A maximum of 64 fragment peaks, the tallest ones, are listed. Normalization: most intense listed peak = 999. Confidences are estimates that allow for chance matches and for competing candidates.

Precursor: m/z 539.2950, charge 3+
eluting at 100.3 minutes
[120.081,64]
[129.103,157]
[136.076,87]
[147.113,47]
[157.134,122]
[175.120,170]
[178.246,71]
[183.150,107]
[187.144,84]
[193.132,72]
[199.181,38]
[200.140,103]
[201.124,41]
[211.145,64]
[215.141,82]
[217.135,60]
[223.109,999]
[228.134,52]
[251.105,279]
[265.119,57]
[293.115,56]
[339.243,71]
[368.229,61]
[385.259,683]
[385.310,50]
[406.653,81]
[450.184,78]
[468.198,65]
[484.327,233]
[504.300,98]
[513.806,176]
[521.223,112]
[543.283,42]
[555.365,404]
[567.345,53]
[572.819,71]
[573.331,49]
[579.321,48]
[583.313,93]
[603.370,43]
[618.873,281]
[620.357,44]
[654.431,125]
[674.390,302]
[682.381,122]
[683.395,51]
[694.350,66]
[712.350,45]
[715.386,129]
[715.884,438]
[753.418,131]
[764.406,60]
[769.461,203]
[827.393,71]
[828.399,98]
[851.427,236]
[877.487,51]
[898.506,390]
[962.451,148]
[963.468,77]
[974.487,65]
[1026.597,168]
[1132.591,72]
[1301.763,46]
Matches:
1) SYEPLKEDVAVPIR (99%)
Modified residues: none; Intensity explained: 62%; Cleavages seen: 10 of 13; Precursor neutral mass: 1614.863 Da; Order not shown by the fragments: S1-Y2, P4-L5, P12-I13
Identified fragments: a(2) = 223.109, y(3) = 385.259, y(5) = 555.365, y(8) = 898.506, y(12)-H2O(2+) = 674.390, y(11)(2+) = 618.873, b(2) = 251.105, y(4) = 484.327, y(7) = 769.461, y(9)(2+) = 513.806, y(1) = 175.120, y(9) = 1026.597, b(8) = 962.451, y(6) = 654.431, PLKEDV internal = 682.381, PL-CO internal = 183.150, PLKED internal = 583.313, imm(Y) = 136.076, y(3)(2+) = 193.132, PLK internal = 339.243, PL internal = 211.145, y(3)-NH3 = 368.229, YE-CO internal = 265.119, YE internal = 293.115, y(12)(2+) = 683.395

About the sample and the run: Taxonomy: Caenorhabditis elegans. Conditions of this sample: material: whole body; genotype: wild type; treatment: Pseudomonas lurida MYb11; time: 12 h post L4 (young adult); medium: peptone-free medium plates. Proteins were subjected to digestion with trypsin. Run on Orbitrap Fusion Lumos, fragmented with HCD.